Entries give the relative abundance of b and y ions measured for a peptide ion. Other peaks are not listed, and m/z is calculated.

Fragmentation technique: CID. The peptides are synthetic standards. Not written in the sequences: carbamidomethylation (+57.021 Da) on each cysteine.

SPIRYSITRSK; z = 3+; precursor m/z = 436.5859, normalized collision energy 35
147.113	1	y1
185.092	12	b2
195.627	1	y3 2+
227.642	1	b4 2+
234.145	2	y2
298.176	2	b3
309.174	7	b5 2+
390.246	9	y3
409.232	9	b7 2+
427.740	4	y7 2+
454.277	8	b4
459.756	1	b8 2+
491.294	100	y4
505.791	44	y8 2+
537.806	7	b9 2+
581.322	12	b10 2+
604.378	27	y5
610.859	52	y10 2+
617.341	8	b5
691.410	7	y6
704.373	22	b6
817.457	4	b7
854.473	3	y7
918.504	1	b8
1074.605	1	b9

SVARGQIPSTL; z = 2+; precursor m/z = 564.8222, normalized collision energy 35
187.108	1	b2
233.150	3	y2
258.145	1	b3
300.167	1	b6 2+
320.182	1	y3
405.235	3	b8 2+
414.246	2	b4
417.234	74	y4
436.253	1	y8 2+
448.751	1	b9 2+
471.267	1	b5
471.772	2	y9 2+
499.275	20	b10 2+
521.306	1	y10 2+
530.318	4	y5
599.326	4	b6
658.377	1	y6
712.410	100	b7
715.398	1	y7
809.463	1	b8
871.500	1	y8
896.495	3	b9
942.537	3	y9
997.543	1	b10

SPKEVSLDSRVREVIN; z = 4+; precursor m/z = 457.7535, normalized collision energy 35
133.061	2	y1
157.097	1	b3 2+
185.092	1	b2
246.145	3	y2
271.153	1	b5 2+
295.847	1	y7 3+
313.187	1	b3
314.669	6	b6 2+
324.858	1	y8 3+
345.213	1	y3
363.200	1	y9 3+
365.216	1	y6 2+
367.196	1	b10 3+
371.211	2	b7 2+
400.895	7	y10 3+
428.724	8	b8 2+
429.905	13	y11 3+
442.230	4	b4
443.267	12	y7 2+
452.253	1	b12 3+
462.928	1	y12 3+
472.240	1	b9 2+
474.256	1	y4
486.783	8	y8 2+
495.267	1	b13 3+
505.942	1	y13 3+
528.290	5	b14 3+
541.298	4	b5
544.296	25	y9 2+
548.641	1	y14 3+
550.291	1	b10 2+
565.984	100	b15 3+
599.825	1	b11 2+
600.838	13	y10 2+
628.330	6	b6
630.357	2	y5
644.354	11	y11 2+
693.889	1	y12 2+
729.425	1	y6
741.414	1	b7
742.397	1	b13 2+
791.931	1	b14 2+
822.457	1	y14 2+
856.441	1	b8
943.473	1	b9
972.559	1	y8

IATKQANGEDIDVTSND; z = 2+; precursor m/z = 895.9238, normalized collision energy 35
286.176	2	b3
335.120	8	y3
414.271	1	b4
436.167	27	y4
457.241	2	b9 2+
535.236	8	y5
542.330	7	b5
571.296	3	b11 2+
613.367	16	b6
628.810	8	b12 2+
650.263	20	y6
678.344	7	b13 2+
727.410	18	b7
753.339	4	y14 2+
763.347	20	y7
772.384	8	b15 2+
784.431	6	b8
803.863	24	y15 2+
829.405	44	b16 2+
839.382	5	y16 2+
878.374	100	y8
913.474	17	b9
1007.416	3	y9
1028.501	17	b10
1064.438	15	y10
1141.585	49	b11
1178.481	13	y11
1249.518	5	y12
1256.612	18	b12
1355.680	66	b13
1377.576	5	y13
1456.728	17	b14
1505.671	1	y14
1543.760	3	b15
1606.719	1	y15
1657.803	1	b16
1677.756	1	y16

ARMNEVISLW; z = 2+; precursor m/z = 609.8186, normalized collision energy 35
205.097	45	y1
228.146	1	b2
318.181	14	y2
351.174	1	b6 2+
359.186	1	b3
405.213	30	y3
407.716	2	b7 2+
451.232	10	b8 2+
473.229	2	b4
507.774	29	b9 2+
518.297	17	y4
574.300	1	y9 2+
602.271	3	b5
617.366	1	y5
701.340	22	b6
746.408	1	y6
814.424	83	b7
860.451	1	y7
901.456	25	b8
991.492	1	y8
1014.540	100	b9

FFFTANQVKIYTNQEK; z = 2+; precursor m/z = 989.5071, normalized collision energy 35
276.155	1	y2
295.144	5	b2
404.214	9	y3
442.213	6	b3
512.277	1	y8 2+
518.257	14	y4
542.285	1	b9 2+
543.260	5	b4
598.827	1	b10 2+
614.297	6	b5
619.305	41	y5
680.358	1	b11 2+
682.862	6	y11 2+
718.381	12	y12 2+
728.340	5	b6
768.904	43	y13 2+
782.368	100	y6
787.904	4	b13 2+
842.439	72	y14 2+
851.933	7	b14 2+
856.399	18	b7
895.452	69	y7
915.973	25	y15 2+
916.454	25	b15 2+
955.467	24	b8
1023.547	87	y8
1083.562	8	b9
1122.615	49	y9
1196.646	72	b10
1250.674	24	y10
1359.710	33	b11
1364.717	54	y11
1435.754	24	y12
1460.757	13	b12
1536.802	14	y13
1574.800	8	b13
1683.870	6	y14
1702.859	6	b14
1830.938	1	y15
1831.901	8	b15

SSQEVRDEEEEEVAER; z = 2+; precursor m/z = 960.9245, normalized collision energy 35
303.130	5	b3
304.162	2	y2
375.199	8	y3
432.173	4	b4
466.209	1	b8 2+
474.267	31	y4
530.731	5	b9 2+
531.241	2	b5
595.252	4	b10 2+
603.310	50	y5
659.773	2	b11 2+
687.342	21	b6
695.808	5	y11 2+
724.295	7	b12 2+
732.352	49	y6
745.342	100	y12 2+
802.369	67	b7
809.863	11	y13 2+
861.395	39	y7
873.869	6	b15 2+
873.892	6	y14 2+
917.409	16	y15 2+
931.412	40	b8
990.437	35	y8
1060.454	48	b9
1119.480	68	y9
1189.497	49	b10
1234.507	38	y10
1318.539	53	b11
1390.608	1	y11
1447.582	65	b12
1546.650	19	b13
1617.688	14	b14
1618.719	2	y13
1746.730	51	b15
1746.778	51	y14

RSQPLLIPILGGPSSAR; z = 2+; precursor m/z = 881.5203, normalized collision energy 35
246.156	1	y2
333.188	2	y3
372.199	6	b3
420.220	1	y4
429.246	1	y9 2+
453.282	1	b8 2+
469.252	1	b4
477.772	1	y10 2+
509.824	1	b9 2+
517.273	5	y5
534.314	1	y11 2+
566.366	2	b10 2+
574.294	6	y6
582.336	7	b5
590.856	1	y12 2+
623.388	2	b12 2+
631.316	11	y7
647.398	1	y13 2+
695.420	27	b6
715.430	1	b14 2+
744.400	11	y8
794.464	1	b16 2+
803.470	2	y16 2+
808.504	79	b7
857.484	13	y9
905.557	2	b8
954.537	100	y10
1018.641	20	b9
1067.621	24	y11
1131.725	24	b10
1180.705	24	y12
1188.746	16	b11
1245.768	19	b12
1293.789	4	y13
1342.821	1	b13
1390.842	41	y14
1429.853	3	b14
1516.885	3	b15
1518.900	11	y15
1587.922	15	b16
1605.932	26	y16

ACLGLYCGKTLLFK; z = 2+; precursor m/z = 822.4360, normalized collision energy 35
232.075	1	b2
294.181	19	y2
345.159	3	b3
402.181	10	b4
407.265	13	y3
483.776	2	y8 2+
512.241	1	b9 2+
515.265	11	b5
520.349	12	y4
562.765	3	b10 2+
565.307	9	y9 2+
619.307	2	b11 2+
621.397	24	y5
621.849	24	y10 2+
650.360	50	y11 2+
675.849	5	b12 2+
678.328	13	b6
706.902	79	y12 2+
749.383	8	b13 2+
749.492	8	y6
786.917	23	y13 2+
806.513	32	y7
838.359	6	b7
895.380	3	b8
966.544	60	y8
1023.475	8	b9
1124.523	7	b10
1129.607	100	y9
1237.607	14	b11
1242.692	14	y10
1299.713	39	y11
1350.691	40	b12
1412.797	17	y12
1497.759	19	b13

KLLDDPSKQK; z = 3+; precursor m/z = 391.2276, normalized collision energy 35
138.089	1	y2 2+
147.113	1	y1
178.139	1	b3 2+
202.137	1	y3 2+
242.186	1	b2
275.171	1	y2
293.166	1	b5 2+
294.179	100	y5 2+
351.693	18	y6 2+
355.270	1	b3
385.208	60	b7 2+
403.266	1	y3
409.206	1	y7 2+
449.256	1	b8 2+
465.748	8	y8 2+
470.297	6	b4
490.298	3	y4
513.285	2	b9 2+
522.290	25	y9 2+
585.324	26	b5
587.351	3	y5
682.377	1	b6
702.378	1	y6
769.409	1	b7
817.405	1	y7
897.504	1	b8
930.489	1	y8

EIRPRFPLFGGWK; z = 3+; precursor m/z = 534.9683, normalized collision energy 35
167.100	1	y2 2+
195.610	1	y3 2+
200.121	1	b3 2+
224.121	1	y4 2+
243.134	1	b2
326.698	6	b5 2+
333.192	2	y2
354.197	1	y6 2+
390.214	1	y3
399.235	2	b3
400.232	4	b6 2+
402.724	2	y7 2+
447.235	5	y4
476.258	1	y8 2+
496.288	1	b4
505.301	3	b8 2+
554.309	1	y9 2+
578.835	3	b9 2+
594.303	9	y5
602.835	7	y10 2+
607.346	5	b10 2+
635.856	26	b11 2+
652.389	1	b5
680.885	1	y11 2+
707.388	7	y6
728.896	100	b12 2+
737.427	20	y12 2+
799.457	1	b6
804.440	5	y7
951.509	2	y8
1009.594	1	b8
1270.705	1	b11